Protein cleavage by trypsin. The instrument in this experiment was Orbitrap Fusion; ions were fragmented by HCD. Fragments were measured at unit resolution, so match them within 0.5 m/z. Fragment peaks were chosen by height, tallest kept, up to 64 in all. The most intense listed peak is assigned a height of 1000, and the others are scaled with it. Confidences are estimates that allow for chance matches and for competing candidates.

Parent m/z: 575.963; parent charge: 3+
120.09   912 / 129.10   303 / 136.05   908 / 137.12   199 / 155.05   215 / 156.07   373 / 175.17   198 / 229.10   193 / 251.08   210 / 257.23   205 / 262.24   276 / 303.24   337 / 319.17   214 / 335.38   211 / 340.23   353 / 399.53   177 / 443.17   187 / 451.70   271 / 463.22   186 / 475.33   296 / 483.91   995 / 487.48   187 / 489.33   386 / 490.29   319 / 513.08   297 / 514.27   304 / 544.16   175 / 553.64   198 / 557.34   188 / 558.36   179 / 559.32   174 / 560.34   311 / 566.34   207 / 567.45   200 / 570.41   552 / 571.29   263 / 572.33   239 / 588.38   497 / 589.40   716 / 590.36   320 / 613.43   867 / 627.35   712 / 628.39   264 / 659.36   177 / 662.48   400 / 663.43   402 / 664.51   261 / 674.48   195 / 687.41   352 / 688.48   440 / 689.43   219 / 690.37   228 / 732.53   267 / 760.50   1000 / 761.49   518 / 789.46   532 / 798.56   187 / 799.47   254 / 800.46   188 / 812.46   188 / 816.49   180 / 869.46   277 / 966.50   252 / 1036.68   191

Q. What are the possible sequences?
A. {"KLNSAVFPGGQGGPLM[Oxidation]H": "high"}

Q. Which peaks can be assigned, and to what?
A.
156.07: y(1)+
303.24: y(2)+
513.08: y(4)+
257.23: y(4)++
570.41: y(5)+
627.35: y(6)+
812.46: y(8)+
869.46: y(9)+
966.50: y(10)+
483.91: y(10)++
557.34: y(11)++
799.47: y(16)++
443.17: b(4)+
514.27: b(5)+
613.43: b(6)+
760.50: b(7)+
732.53: a(7)+
120.09: imm F
571.29: y(5)+ isotope
628.39: y(6)+ isotope
761.49: b(7)+ isotope

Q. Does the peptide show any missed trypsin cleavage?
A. 1, located after K1.

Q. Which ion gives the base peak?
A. m/z: 760.50 | Ion: b(7)+ | Description: the first 7 residues (KLNSAVF), charge 1+